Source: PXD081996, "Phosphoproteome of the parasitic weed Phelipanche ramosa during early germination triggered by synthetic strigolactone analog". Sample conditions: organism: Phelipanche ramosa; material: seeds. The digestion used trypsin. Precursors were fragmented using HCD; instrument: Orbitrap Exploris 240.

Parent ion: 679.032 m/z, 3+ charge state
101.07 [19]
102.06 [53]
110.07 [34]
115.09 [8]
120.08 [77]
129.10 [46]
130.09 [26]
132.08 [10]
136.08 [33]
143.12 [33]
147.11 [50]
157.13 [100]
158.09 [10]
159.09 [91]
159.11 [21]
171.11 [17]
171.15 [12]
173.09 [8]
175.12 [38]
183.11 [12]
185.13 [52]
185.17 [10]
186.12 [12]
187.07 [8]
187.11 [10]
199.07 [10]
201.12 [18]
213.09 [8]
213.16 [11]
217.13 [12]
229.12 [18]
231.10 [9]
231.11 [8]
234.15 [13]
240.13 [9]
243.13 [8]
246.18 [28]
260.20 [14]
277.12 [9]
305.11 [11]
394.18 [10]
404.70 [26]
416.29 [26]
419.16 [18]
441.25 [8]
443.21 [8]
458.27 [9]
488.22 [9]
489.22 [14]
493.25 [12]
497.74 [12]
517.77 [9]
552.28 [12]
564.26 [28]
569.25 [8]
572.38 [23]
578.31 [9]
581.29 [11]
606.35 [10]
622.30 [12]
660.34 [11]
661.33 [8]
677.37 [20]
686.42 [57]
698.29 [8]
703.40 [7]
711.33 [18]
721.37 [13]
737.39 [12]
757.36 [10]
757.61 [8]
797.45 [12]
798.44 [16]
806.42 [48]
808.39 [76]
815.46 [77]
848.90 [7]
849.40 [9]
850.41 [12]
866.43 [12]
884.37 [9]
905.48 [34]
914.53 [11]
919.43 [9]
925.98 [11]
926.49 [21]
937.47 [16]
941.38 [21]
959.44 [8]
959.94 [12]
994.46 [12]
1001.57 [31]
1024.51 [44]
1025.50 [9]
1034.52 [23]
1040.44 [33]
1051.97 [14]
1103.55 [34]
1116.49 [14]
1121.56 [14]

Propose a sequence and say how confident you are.
AINAAHVEVESVENGVGIVK
Chance of being right: 99%

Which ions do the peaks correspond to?
| m/z | ion |
|---|---|
| 102.06 | Imm-E |
| 110.07 | Imm-H |
| 129.10 | y(1)-H2O |
| 130.09 | y(1)-NH3 |
| 147.11 | y(1) |
| 157.13 | a(2) |
| 185.13 | b(2) |
| 246.18 | y(2) |
| 394.18 | int. NAAH |
| 416.29 | y(4) |
| 441.25 | b(5) |
| 517.77 | b(10)^2 |
| 552.28 | b(11)-H2O^2 |
| 572.38 | y(6) |
| 578.31 | b(6) |
| 677.37 | b(7) |
| 686.42 | y(7) |
| 797.45 | y(8)-H2O |
| 798.44 | y(8)-NH3 |
| 806.42 | b(8) |
| 815.46 | y(8) |
| 905.48 | b(9) |
| 914.53 | y(9) |
| 925.98 | y(18)^2 |
| 926.49 | y(18)^2 M+1 |
| 1001.57 | y(10) |
| 1034.52 | b(10) |
| 1103.55 | b(11)-H2O |
| 1121.56 | b(11) |

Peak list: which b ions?
b2, b5, b6, b7, b8, b9, b10 and b11.

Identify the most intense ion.
Peak m/z 157.13 -> a(2): the first 2 residues (AI), charge 1+, minus CO.

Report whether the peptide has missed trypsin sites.
Missed cleavages: none.

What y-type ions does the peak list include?
y1, y2, y4, y6, y7, y8, y9, y10 and y18.